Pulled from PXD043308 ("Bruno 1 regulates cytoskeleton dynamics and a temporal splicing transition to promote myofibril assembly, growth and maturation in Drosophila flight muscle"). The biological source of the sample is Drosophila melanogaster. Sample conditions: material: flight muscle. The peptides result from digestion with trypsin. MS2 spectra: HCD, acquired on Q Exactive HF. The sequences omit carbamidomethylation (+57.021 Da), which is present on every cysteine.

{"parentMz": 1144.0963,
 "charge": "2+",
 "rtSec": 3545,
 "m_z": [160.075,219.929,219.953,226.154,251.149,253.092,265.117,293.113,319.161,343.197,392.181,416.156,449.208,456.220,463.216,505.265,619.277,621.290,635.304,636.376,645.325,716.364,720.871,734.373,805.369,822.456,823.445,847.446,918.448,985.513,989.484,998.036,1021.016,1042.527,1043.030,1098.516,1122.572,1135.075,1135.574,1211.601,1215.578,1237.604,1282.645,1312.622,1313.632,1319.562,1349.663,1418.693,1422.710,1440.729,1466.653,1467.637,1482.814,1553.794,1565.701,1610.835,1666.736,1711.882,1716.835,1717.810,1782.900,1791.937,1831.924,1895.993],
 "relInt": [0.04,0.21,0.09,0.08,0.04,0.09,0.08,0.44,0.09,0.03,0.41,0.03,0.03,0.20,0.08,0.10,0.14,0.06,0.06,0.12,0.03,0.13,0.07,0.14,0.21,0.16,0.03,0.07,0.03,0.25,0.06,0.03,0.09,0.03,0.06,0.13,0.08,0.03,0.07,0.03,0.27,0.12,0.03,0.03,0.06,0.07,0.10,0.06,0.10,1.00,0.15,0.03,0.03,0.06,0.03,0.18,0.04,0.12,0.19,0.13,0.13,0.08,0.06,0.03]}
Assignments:
1440.73: y12+
293.11: b2+
392.18: b3+
1215.58: y10+
805.37: y6+
456.22: y4+
1610.84: y14+
734.37: b7+
619.28: y5+
1782.90: y16+
716.36: b7-H2O+
1711.88: y15+
505.27: b4+
1422.71: y12-H2O+
253.09: int(HD)
319.16: y3+
265.12: a2+
226.15: int(PK)
1135.57: precursor-NH3++
847.45: b8+
720.87: y12++
1043.03: b18++ isotope
1553.79: y13+
989.48: y8+
343.20: int(IATG)
416.16: int(YHD)
918.45: y7+
1895.99: y17+
1042.53: b18++
1482.81: b14+
998.04: y18++
1135.08: precursor-H2O++
ID: YEVIATGIPKPEAIWYHDGK, confident, 99%
Mods: none
Elemental formula: C108H159N25O30
Matched intensity: 63%
Bonds covered: 15 of 19
Protein match: Protein Obscurin (Obsc, A8DYP0)
Order taken from the database: Y1-E2, P9-K10, P11-E12, G19-K20